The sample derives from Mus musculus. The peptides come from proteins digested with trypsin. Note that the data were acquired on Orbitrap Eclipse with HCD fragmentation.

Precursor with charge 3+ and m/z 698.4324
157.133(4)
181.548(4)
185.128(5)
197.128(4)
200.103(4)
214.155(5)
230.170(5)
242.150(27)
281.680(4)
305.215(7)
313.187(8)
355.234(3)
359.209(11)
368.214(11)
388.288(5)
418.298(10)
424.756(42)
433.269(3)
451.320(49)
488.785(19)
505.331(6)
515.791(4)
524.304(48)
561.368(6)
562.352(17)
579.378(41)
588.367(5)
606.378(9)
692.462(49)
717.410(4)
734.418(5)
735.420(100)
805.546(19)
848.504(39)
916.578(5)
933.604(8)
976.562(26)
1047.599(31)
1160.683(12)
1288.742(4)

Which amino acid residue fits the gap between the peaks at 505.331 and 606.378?
The gap equals 101.047 and corresponds to threonine (T), which has a residue mass of 101.048.

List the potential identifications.
1) (tmtpro)-LSTELQALQILQK(tmtpro)	firm, 99%

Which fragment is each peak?
internal AL-CO 157.133 | internal AL 185.128 | internal QA 200.103 | internal LQ-CO 214.155 | internal LQ 242.150 | y2-NH3²⁺ 281.680 | cleaved tag 305.215 | internal LQA 313.187 | internal LQI 355.234 | b1 418.298 | y1 451.320 | b2 505.331 | y2-H2O 561.368 | y2-NH3 562.352 | y2 579.378 | b3-H2O 588.367 | b3 606.378 | y3 692.462 | b4-H2O 717.410 | b4 735.420 | y4 805.546 | b5 848.504 | y5-NH3 916.578 | y5 933.604 | b6 976.562 | b7 1047.599 | b8 1160.683 | b9 1288.742